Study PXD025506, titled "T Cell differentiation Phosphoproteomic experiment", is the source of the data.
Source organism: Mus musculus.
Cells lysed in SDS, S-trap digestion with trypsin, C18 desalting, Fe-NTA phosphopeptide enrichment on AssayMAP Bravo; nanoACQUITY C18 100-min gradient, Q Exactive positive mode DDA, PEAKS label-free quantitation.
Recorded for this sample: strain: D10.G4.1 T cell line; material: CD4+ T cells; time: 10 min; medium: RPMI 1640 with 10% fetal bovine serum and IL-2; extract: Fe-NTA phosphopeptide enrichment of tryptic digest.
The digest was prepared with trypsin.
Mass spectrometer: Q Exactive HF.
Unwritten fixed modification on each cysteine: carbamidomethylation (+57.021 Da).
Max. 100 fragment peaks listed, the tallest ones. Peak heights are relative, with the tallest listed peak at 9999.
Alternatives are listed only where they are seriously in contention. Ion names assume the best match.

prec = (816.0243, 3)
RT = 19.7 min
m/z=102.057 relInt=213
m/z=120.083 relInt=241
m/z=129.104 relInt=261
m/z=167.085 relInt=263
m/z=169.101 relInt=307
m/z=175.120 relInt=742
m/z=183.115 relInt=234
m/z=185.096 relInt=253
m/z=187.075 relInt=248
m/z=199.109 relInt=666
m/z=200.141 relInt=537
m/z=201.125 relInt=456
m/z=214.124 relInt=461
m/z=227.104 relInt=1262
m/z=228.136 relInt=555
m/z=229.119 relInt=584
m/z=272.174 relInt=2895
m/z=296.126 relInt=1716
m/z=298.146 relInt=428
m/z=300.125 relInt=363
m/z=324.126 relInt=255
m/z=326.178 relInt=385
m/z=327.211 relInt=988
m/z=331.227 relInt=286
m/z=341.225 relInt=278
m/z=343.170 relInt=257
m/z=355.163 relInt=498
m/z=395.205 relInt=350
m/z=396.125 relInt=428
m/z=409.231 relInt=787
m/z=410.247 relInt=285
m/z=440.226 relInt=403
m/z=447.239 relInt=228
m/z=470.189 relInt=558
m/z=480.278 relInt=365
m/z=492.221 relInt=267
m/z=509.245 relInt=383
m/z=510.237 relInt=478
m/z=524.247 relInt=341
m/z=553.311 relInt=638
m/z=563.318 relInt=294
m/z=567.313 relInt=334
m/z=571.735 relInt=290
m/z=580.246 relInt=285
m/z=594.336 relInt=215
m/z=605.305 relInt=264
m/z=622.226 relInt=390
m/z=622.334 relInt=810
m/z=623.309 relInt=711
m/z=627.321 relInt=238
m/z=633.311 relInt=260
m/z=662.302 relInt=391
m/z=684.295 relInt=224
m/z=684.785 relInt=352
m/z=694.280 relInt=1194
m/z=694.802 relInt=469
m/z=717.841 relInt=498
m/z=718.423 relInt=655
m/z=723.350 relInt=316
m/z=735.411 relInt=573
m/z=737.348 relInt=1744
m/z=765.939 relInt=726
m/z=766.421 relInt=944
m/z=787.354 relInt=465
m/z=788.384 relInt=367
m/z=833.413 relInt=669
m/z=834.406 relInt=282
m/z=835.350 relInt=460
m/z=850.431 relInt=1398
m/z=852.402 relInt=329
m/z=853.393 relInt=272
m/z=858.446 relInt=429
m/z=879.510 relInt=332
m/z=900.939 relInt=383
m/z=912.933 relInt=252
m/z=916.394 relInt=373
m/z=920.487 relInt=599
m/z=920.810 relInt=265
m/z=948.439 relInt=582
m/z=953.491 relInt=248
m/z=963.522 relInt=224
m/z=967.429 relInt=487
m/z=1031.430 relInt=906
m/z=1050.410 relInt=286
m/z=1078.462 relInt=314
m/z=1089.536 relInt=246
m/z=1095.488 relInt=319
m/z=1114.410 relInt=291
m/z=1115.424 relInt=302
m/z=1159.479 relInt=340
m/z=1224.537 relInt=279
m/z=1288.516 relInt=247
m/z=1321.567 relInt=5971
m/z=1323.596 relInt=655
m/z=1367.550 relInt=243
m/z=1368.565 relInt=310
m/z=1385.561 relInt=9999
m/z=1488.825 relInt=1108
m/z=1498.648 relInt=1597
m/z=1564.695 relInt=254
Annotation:
  175.120 y1 +R
  272.174 y2 +P
  409.231 y3 +H
  480.278 y4 +A
  787.354 y6 +CM(ox)
  916.394 y7 +E
  1031.430 y8 +D
  1159.479 y9 +Q
  580.246 y9++
  1288.516 y10 +E
  1385.561 y11 +P
  1498.648 y12 +I
  912.933 y15++ +VNI
  229.119 b2 +LD
  396.125 b3 +S(ph)
  622.226 b5 +PE
  571.735 y9-NH3++
  1321.567 y11-CH4SO
  1367.550 y11-H2O
  1368.565 y11-NH3
  684.295 y11-H2O++
  684.785 y11-NH3++
  298.146 b3-H3PO4
  524.247 b5-H3PO4
  623.309 b6-H3PO4
  737.348 b7-H3PO4
  850.431 b8-H3PO4
  963.522 b9-H3PO4
  201.125 a2
  355.163 int. PEQ
  470.189 int. PEQD
  102.057 E immonium
Sequence: LDS(ph)PEVNIIPEQDECM(ox)AHPR 0.99
PTMs: phosphorylation on S3 and oxidation on M16
Precursor error: +6.9 ppm
Share of listed intensity explained: 53%
Protein: NK-tumor recognition protein (Nktr, P30415)
Location: 1146-1165
Measured neutral mass: 2445.051 Da
Stretches of unproven order: L1-D2, P4-E5, V6-I8, C15-M16